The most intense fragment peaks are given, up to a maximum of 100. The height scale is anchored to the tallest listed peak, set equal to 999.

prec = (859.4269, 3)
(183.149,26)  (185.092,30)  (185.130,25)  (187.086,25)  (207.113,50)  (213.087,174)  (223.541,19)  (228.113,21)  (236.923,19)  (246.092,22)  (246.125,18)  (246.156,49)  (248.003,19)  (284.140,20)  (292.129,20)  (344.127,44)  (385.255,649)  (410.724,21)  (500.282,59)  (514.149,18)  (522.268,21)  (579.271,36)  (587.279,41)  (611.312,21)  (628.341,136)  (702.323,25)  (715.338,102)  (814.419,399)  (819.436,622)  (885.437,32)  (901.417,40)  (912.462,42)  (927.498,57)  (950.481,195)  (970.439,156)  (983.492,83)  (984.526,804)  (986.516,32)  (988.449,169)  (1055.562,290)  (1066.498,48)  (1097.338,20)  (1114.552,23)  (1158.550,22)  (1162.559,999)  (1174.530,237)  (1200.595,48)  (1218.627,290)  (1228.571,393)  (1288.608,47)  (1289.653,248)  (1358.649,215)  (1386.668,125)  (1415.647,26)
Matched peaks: 385.255 -> y3; 500.282 -> y4; 628.341 -> y5; 814.419 -> y6; 927.498 -> y7; 984.526 -> y8; 1055.562 -> y9; 1218.627 -> y10; 1289.653 -> y11; 587.279 -> b5; 715.338 -> b6; 901.417 -> b7; 988.449 -> b8; 1174.530 -> b9; 1358.649 -> b11; 611.312 -> y5-NH3; 970.439 -> b8-H2O; 185.092 -> internal-DP-CO; 185.130 -> internal-LA; 213.087 -> internal-DP; 292.129 -> internal-YAG
Assignment: RTVDDQWSWLAYAGLWQDPLR [99%]
Modified residues: none
Monoisotopic mass: 2575.2608 Da
Precursor error: -0.8 ppm
Cleavages seen: 14 of 20
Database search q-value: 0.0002
From protein: Argininosuccinate synthase (argG, A0A060HL48)
Residues: 304-324
Species: Nitrososphaera viennensis
Precursor neutral mass: 2575.259 Da
Order taken from the database: R1-D5, P19-R21

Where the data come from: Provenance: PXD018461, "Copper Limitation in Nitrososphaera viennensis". The sample comes from Nitrososphaera viennensis EN76. Sample conditions: strain: EN76; material: cells; treatment: copper limitation (TETA chelator); time: 13 days; extract: TRIzol protein extract. Proteins were proteolysed with trypsin. Acquisition was done on Q Exactive Plus. The peak lists were processed by MaxQuant, which moves fragments of known charge to their 1+ m/z.